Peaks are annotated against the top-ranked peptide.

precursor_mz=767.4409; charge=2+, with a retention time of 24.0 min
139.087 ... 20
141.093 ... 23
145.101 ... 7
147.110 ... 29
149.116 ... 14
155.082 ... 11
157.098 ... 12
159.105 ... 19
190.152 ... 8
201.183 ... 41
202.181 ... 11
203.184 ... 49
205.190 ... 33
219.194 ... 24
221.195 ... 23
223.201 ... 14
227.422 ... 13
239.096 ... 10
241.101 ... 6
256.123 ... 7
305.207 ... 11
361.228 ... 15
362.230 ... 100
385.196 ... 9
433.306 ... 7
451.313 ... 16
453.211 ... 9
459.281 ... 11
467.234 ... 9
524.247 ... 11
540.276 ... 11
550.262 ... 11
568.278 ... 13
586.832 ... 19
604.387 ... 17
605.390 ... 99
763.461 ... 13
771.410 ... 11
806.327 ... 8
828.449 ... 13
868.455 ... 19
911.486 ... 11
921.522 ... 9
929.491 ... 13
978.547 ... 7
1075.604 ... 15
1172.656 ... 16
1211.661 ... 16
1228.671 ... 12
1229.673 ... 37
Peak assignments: 451.31 = y1 +K(itraq8), 605.39 = y3 +PG, 763.46 = y5 +GT, 921.52 = y7 +SA, 978.55 = y8 +G, 1075.60 = y9 +P, 1172.66 = y10 +P, 586.83 = y10(2+), 362.23 = b1 +(itraq8)-G, 459.28 = b2 +P, 828.45 = b7, 929.49 = b8 +T, 433.31 = y1-18, 911.49 = b8-18
Proposed peptide: (itraq8)-GPPGSAGTPGK(itraq8) [99%]
Formula: C53[13C]14H112N18[15N]2O20
Theoretical neutral mass: 1532.8772 Da
Precursor error: -6.5 ppm
Backbone bonds with an ion: 8 of 10
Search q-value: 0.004

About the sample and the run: Derived from Capra hircus. Experimental condition: strain: Anhui white goat; material: ovary; itraq mix: prepubertal and pubertal ovaries. Cleavage enzyme: trypsin. Recorded on Q Exactive HF.